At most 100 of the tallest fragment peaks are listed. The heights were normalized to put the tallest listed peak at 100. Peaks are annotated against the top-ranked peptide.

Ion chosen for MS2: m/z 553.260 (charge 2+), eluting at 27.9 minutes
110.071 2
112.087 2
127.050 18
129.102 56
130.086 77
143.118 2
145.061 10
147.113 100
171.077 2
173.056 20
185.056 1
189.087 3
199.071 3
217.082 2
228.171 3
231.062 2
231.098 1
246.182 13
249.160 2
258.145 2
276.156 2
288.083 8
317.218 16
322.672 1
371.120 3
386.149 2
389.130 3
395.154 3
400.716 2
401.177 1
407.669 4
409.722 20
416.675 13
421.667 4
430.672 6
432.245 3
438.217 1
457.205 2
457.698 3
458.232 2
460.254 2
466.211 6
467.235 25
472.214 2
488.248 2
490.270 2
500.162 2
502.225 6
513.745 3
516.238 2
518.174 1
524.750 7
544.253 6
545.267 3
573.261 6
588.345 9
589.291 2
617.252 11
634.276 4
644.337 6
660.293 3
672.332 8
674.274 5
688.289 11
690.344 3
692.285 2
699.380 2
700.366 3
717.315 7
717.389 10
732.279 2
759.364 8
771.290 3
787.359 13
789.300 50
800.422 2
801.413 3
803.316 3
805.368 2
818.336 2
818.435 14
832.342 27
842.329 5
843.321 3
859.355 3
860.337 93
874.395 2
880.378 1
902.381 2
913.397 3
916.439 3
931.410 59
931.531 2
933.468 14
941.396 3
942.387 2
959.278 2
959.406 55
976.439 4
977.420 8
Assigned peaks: 147.11 y1 +K, 246.18 y2 +V, 317.22 y3 +A, 432.25 y4 +D, 588.35 y5 +R, 717.39 y6 +E, 818.44 y7 +T, 409.72 y7 2+, 933.47 y8 +D, 467.24 y8 2+, 524.75 y9 2+ +D, 173.06 b2 +GD, 288.08 b3 +D, 389.13 b4 +T, 518.17 b5 +E, 674.27 b6 +R, 789.30 b7 +D, 395.15 b7 2+, 860.34 b8 +A, 430.67 b8 2+, 959.41 b9 +V, 129.10 y1-H2O, 130.09 y1-NH3, 228.17 y2-H2O, 699.38 y6-H2O, 700.37 y6-NH3, 800.42 y7-H2O, 801.41 y7-NH3, 400.72 y7-H2O 2+, 916.44 y8-NH3, 458.23 y8-H2O 2+, 516.24 y9-NH3 2+, 371.12 b4-H2O, 500.16 b5-H2O, 771.29 b7-H2O, 386.15 b7-H2O 2+, 842.33 b8-H2O, 421.67 b8-H2O 2+, 941.40 b9-H2O, 942.39 b9-NH3, 145.06 a2, 832.34 a8, 931.41 a9, 544.25 prec-H2O 2+, 189.09 int(DT-CO), 199.07 int(DT-H2O), 217.08 int(DT), 231.06 int(DD), 231.10 int(TE), 401.18 int(ERD), 472.21 int(ERDA), 502.23 int(DTER), 112.09 R-NH3 immonium
Hits:
#1 GDDTERDAVK (prob. 0.99)
Calculated monoisotopic mass: 1104.5047 Da
Matched intensity: 80%
Backbone bonds with an ion: 9 of 9
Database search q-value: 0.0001
Source protein: Chaperone protein DnaK (dnaK, A0A857DFR9)
Location: 528-537
Organism: Dehalobacter restrictus

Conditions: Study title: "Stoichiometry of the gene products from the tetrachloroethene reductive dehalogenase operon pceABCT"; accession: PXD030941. Species of origin: Dehalobacter restrictus. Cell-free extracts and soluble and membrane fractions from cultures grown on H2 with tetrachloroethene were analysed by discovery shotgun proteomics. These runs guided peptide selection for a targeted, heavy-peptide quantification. Proteins were subjected to digestion with trypsin. MS/MS on Orbitrap Exploris 480, fragmentation by HCD.